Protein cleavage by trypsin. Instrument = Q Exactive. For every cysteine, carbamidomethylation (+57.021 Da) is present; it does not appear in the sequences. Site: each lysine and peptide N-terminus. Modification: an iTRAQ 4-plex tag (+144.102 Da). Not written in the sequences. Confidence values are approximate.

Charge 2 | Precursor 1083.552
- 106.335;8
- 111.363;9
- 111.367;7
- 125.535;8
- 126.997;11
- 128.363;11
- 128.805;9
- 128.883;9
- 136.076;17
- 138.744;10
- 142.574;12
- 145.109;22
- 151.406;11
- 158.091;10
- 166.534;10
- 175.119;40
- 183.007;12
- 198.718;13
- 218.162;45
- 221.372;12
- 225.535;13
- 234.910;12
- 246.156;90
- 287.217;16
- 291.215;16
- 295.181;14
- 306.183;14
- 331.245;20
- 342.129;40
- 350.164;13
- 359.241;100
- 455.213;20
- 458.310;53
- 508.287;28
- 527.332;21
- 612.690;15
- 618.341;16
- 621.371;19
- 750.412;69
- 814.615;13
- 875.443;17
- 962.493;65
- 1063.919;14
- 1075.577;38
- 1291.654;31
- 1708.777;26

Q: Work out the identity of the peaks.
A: 175.12 = y1 +R, 508.29 = y4 +LYG, 621.37 = y5 +L, 750.41 = y6 +E, 962.49 = y8 +PD, 1075.58 = y9 +L, 1291.65 = y11 +SE, 1708.78 = y14 +CQE, 246.16 = b1 +T, 359.24 = b2 +I, 458.31 = b3 +V, 618.34 = b4 +C, 875.44 = b6 +QE, 158.09 = y1-NH3, 218.16 = a1, 331.25 = a2, 342.13 = internal-PDE, 455.21 = internal-ELPD, 136.08 = imm(Y), 145.11 = intact tag

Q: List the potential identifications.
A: TIVCQESELPDELLYGR (0.90)

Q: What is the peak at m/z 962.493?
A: The peak at m/z 962.493 is y8: the last 8 residues (PDELLYGR), charge 1+.

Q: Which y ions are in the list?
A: y1, y4, y5, y6, y8, y9, y11 and y14.

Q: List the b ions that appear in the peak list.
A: b1, b2, b3, b4 and b6.

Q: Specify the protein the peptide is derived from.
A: LanC-like protein 2 (Lancl2, Q9JJK2), residues 184 to 200.